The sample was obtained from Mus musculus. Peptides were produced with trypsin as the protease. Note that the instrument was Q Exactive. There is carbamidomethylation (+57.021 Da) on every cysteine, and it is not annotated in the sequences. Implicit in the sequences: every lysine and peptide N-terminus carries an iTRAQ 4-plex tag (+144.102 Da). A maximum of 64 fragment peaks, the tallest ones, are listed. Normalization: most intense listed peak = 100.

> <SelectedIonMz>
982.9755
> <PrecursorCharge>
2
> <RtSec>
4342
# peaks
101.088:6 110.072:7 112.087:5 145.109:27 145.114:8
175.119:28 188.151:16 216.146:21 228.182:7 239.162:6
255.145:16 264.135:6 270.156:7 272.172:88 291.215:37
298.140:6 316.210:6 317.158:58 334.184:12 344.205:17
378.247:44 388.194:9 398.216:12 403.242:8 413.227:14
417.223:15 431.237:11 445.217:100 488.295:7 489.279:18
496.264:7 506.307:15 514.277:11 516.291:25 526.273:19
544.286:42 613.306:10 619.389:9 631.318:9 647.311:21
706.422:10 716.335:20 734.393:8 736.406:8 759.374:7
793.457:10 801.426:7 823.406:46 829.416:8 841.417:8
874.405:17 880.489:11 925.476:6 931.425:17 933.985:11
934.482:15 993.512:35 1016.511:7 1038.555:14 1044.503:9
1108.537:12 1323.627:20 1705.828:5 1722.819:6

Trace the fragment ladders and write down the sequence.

The 2+ precursor at m/z 982.9755 corresponds to a neutral mass of 1963.936 Da.

The y ladder begins at 19.018 (water plus a proton) and is read from the C-terminus:
y1 291.215: +272.197 = K(+144.10)
y2 378.247: +87.032 = S
y3 506.307: +128.060 = Q
y4 619.389: +113.082 = L/I
y5 706.422: +87.033 = S
y6 793.457: +87.035 = S
y7 880.489: +87.032 = S
y9 1038.555: +158.066 = a gap that may be A + S, or G + T (this step gives no order)
From the last y ion up to MH+: 926.39 = an unread stretch

b series from the N-terminal end, starting value H+ (1.007):
b1 216.146: +215.139 = A with the terminal +144.10
b2 344.205: +128.059 = Q
b3 431.237: +87.032 = S
b5 647.311: +216.074 = a gap that may be D + T, or E + S (this step gives no order)

Joining the ladders at b 647.311 and y 1038.555: 280.08 = an unread stretch

What the steps support is AQS[216.074][280.08][158.066]SSSLQSK; they leave the rest open. Each L may be isoleucine.

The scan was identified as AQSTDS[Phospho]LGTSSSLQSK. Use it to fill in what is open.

216.074: TD, 216.075 by calculation
280.08: S[Phospho]L, 280.082 by calculation
158.066: GT, 158.069 by calculation
Calculated mass 1963.934 Da; observed 1963.936 Da.

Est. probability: 95%
Assignments:
291.22,y1
378.25,y2
506.31,y3
619.39,y4
706.42,y5
793.46,y6
880.49,y7
1038.56,y9
216.15,b1
344.21,b2
431.24,b3
647.31,b5
488.30,y3-H2O
489.28,y3-NH3
413.23,b3-H2O
514.28,b4-H2O
716.34,b6-H3PO4
829.42,b7-H3PO4
188.15,a1
316.21,a2
403.24,a3
933.99,parent-H3PO4++
145.11,tag ion
934.48,parent-H3PO4++ isotope